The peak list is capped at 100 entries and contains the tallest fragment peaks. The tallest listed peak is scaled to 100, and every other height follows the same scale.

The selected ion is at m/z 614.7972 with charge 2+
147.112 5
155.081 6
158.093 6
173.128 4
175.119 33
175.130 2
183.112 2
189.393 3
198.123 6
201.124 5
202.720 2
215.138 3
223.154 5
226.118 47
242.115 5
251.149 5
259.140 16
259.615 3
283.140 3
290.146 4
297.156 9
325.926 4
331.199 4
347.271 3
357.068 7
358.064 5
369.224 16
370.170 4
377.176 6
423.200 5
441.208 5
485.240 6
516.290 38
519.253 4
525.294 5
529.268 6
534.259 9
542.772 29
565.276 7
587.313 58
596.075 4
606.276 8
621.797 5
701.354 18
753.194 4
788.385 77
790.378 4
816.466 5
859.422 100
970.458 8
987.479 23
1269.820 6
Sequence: SGPQASNPLSDR (confident, 99%)
Error: -3.7 ppm
Backbone bonds with an ion: 9 of 11
Species: Rattus norvegicus
Precursor neutral mass: 1227.580 Da
Labelled peaks:
155.081 → internal-GP
158.093 → y1-NH3
173.128 → internal-LS-CO
175.119 → y1
183.112 → internal-LS-H2O
198.123 → internal-PQ-CO
201.124 → internal-LS
226.118 → internal-PQ
242.115 → b3
283.140 → internal-GPQ
290.146 → y2
297.156 → internal-PQA
370.170 → b4
377.176 → y3
423.200 → b5-H2O
441.208 → b5
485.240 → y9-H2O++
534.259 → y10-NH3++
542.772 → y10++
587.313 → y5
606.276 → prec-NH3++
701.354 → y6
788.385 → y7
859.422 → y8
970.458 → y9-NH3
987.479 → y9

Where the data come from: The origin of the sample is Rattus norvegicus. Proteins were proteolysed with trypsin. How were the spectra acquired? On Q Exactive, using HCD.